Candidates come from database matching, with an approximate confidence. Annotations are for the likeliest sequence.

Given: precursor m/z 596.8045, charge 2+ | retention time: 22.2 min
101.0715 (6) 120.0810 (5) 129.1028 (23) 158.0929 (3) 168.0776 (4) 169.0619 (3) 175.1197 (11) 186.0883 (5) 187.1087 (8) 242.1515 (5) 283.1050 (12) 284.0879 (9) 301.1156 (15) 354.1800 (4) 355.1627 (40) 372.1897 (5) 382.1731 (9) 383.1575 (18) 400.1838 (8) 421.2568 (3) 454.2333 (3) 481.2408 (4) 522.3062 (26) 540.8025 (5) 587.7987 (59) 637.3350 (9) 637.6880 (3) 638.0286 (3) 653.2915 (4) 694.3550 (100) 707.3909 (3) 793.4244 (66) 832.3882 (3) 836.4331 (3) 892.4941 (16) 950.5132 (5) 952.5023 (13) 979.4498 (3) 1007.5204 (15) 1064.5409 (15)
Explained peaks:
* 175.1197 = y1+ +R
* 421.2568 = y3+ +FV
* 522.3062 = y4+ +T
* 637.3350 = y5+ +D
* 694.3550 = y6+ +G
* 793.4244 = y7+ +V
* 892.4941 = y8+ +V
* 1007.5204 = y9+ +D
* 1064.5409 = y10+ +G
* 186.0883 = b2+ +QG
* 301.1156 = b3+ +D
* 400.1838 = b4+ +V
* 168.0776 = b2-H2O+
* 169.0619 = b2-NH3+
* 283.1050 = b3-H2O+
* 284.0879 = b3-NH3+
* 382.1731 = b4-H2O+
* 383.1575 = b4-NH3+
* 481.2408 = b5-H2O+
* 653.2915 = b7-H2O+
* 101.0715 = a1+
* 158.0929 = a2+
* 372.1897 = a4+
* 587.7987 = precursor-H2O++
* 120.0810 = immonium F
Candidate sequences:
1. QGDVVGDTFVR (99%)
Chemical formula: C51H81N15O18; Calculated mass: 1191.5884 Da; Bonds covered: 9 of 10; Species: Nitratidesulfovibrio vulgaris; Order not shown by the fragments: F9-V10

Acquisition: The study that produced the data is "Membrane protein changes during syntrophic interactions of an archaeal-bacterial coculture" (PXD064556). The study's record names Nitratidesulfovibrio vulgaris str. Hildenborough and Methanococcus maripaludis S2. Sample conditions: material: whole cells; medium: CCMA medium, anaerobic, 37 °C; time: stationary phase. Proteolysis was carried out with trypsin. How were the spectra acquired? On Orbitrap Exploris 480, using HCD.